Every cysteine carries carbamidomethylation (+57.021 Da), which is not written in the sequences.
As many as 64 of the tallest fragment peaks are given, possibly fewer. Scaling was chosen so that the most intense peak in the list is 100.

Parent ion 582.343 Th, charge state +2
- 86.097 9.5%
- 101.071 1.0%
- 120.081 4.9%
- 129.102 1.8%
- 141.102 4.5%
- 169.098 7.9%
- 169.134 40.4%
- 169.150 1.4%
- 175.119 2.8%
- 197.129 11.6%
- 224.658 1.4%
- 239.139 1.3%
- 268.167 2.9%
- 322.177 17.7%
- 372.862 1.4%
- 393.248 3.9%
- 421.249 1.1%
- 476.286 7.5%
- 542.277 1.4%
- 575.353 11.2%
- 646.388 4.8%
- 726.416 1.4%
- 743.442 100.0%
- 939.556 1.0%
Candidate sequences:
- [-17.0265]-QIPVPAVSTLR, probability 99%
Chemical formula: C53H90N14O15
Share of listed intensity explained: 78%
Bonds covered: 7 of 10
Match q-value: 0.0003
Neutral mass: 1162.671 Da
Stretches of unproven order: Q1-I2, S8-L10
Peaks accounted for: 175.119 y1 | 476.286 y4 | 575.353 y5 | 646.388 y6 | 743.442 y7 | 939.556 y9 | 322.177 b3 | 421.249 b4 | 726.416 y7-NH3 | 197.129 a2 | 393.248 a4 | 141.102 int(PA-CO) | 169.098 int(PA) | 268.167 int(VPA) | 86.097 imm. L/I | 101.071 imm. Q

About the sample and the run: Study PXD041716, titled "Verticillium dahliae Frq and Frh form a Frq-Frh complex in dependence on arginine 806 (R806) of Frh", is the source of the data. The sample analysed here came from Verticillium dahliae JR2. Experimental condition: strain: JR2; material: mycelium; medium: simulated xylem medium; time: 2 days; extract: GFP pull-down eluate. The proteins were cleaved with trypsin. Recorded on Q Exactive HF. Note that fragments of known charge are reported as if singly charged.